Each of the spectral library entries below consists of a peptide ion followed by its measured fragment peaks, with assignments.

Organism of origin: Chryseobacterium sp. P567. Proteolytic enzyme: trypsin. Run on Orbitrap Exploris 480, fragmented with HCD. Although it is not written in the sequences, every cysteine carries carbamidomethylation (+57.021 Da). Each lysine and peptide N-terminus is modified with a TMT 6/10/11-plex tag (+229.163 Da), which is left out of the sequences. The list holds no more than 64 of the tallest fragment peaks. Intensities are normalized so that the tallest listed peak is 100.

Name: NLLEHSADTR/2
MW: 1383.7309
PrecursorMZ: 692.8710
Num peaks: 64
110.071 6 Imm-H
112.087 2 Imm-R-NH3
158.092 3 y1-NH3
175.119 11 y1
202.078 24
230.170 22 tag ion
232.140 4
259.140 4 y2-NH3
273.213 2
276.166 100 y2
316.218 3 a1
317.202 5
344.213 15 b1
345.196 10
376.276 5
400.240 2
411.162 2 internal HSAD
418.745 5 b5^2
428.234 3
429.302 6 a2
453.255 3 b6-H2O^2
457.297 15 b2
462.263 5 b6^2
488.773 2 b7-H2O^2
504.334 3
546.288 2 b8-H2O^2
549.265 3 y5
555.292 6 b8^2
570.381 14 b3
596.811 3 b9-H2O^2
617.844 3
651.857 2
653.851 2
654.330 3
660.863 93
662.856 2
667.398 4
671.429 3 a4
683.866 6 p-H2O^2
684.361 10 p-NH3^2
685.351 3
686.321 11 y6
699.423 25 b4
808.486 2 a5
815.361 5 y7
836.479 6 b5
891.474 3
893.490 9
923.514 5 b6
928.447 7 y8
976.530 6
994.548 3 b7
1041.528 6 y9
1091.561 5 b8-H2O
1109.577 38 b8
1155.574 5
1162.593 4
1163.593 13
1166.600 5
1210.594 3
1212.588 2
1226.610 8
1227.610 20
1230.620 10
ID confidence: firm

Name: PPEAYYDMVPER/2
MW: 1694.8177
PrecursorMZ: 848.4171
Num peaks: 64
110.071 5
136.076 9 Imm-Y
158.093 3 y1-NH3
167.093 7
173.150 4
175.119 31 y1
175.156 8
188.160 10
199.107 5 internal PE-CO
200.055 4
202.078 29
227.103 7 internal PE
230.170 100 tag ion
248.181 4
301.244 4
327.224 4 b1
329.239 4
376.276 26
384.187 20 y3-NH3
401.214 17 y3
429.266 6
489.361 7
500.283 4 y4
501.288 6
525.324 3 a3
553.318 11 b3
568.268 6
617.418 5
624.353 12 b4
625.388 9
631.323 62 y5
704.451 12
719.873 6
724.455 8
733.833 4
746.350 4 y6
787.419 12 b5
798.454 4
815.458 6
815.959 8
816.460 44
816.951 15
853.499 7
909.413 4 y7
950.483 4 b6
968.517 4
977.587 3
1039.559 5
1065.508 54 b7
1072.476 5 y8
1138.633 3
1143.512 13 y9
1196.549 20 b8
1224.554 3
1267.625 3 a9
1272.552 4 y10
1295.618 13 b9
1369.608 34 y11
1466.660 27
1474.784 6
1521.683 11
1537.689 6
1538.698 25
1539.697 42
ID confidence: firm